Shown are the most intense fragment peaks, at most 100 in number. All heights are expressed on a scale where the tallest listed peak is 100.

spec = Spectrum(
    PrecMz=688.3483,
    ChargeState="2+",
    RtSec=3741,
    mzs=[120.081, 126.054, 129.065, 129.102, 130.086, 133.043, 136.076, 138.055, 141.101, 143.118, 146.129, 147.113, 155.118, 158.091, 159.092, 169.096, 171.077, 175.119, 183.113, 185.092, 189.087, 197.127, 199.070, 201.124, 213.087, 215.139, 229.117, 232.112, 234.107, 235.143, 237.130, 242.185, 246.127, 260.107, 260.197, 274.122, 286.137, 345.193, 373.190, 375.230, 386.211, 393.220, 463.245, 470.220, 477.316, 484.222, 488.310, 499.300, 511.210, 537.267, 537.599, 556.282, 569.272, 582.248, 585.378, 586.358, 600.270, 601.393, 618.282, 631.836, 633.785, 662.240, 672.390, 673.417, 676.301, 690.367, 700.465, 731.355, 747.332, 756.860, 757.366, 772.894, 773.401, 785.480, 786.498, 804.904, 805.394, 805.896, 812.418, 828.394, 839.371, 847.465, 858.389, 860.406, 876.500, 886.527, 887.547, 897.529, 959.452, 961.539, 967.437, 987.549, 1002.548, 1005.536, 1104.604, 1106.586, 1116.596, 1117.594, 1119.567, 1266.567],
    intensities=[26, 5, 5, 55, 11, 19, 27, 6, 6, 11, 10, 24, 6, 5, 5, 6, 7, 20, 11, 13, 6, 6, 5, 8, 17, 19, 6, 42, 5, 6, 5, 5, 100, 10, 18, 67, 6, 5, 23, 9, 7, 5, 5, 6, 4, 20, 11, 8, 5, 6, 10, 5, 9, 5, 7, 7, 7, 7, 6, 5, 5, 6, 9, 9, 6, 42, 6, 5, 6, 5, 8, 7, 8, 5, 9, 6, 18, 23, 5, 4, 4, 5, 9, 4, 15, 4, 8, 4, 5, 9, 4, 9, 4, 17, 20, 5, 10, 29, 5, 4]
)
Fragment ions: 175.12 (y1), 375.23 (y3), 488.31 (y4), 585.38 (y5), 785.48 (y7), 886.53 (y8), 1116.60 (y10), 260.11 (b2), 158.09 (y1-NH3), 133.04 (a1), 232.11 (a2)
Assignment: C(+57.02)VDDTLSPISIR (90%)
Mods: carbamidomethylation on C1
Chemical formula: C57H98N16O21S
Theoretical neutral mass: 1374.6813 Da
Error: +0.5 ppm
Matched intensity: 12%
Bonds covered: 7 of 11
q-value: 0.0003
Observed mass: 1374.682 Da

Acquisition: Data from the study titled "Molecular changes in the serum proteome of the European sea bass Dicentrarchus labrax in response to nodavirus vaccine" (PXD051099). Sample: Dicentrarchus labrax. The study characterises the serum proteome of European sea bass by shotgun proteomics and compares serum from fish vaccinated against red-spotted grouper nervous necrosis nodavirus (RGNNV) with serum from unvaccinated fish. Conditions of this sample: material: blood serum. Enzyme: trypsin. MS used: Orbitrap Exploris 480.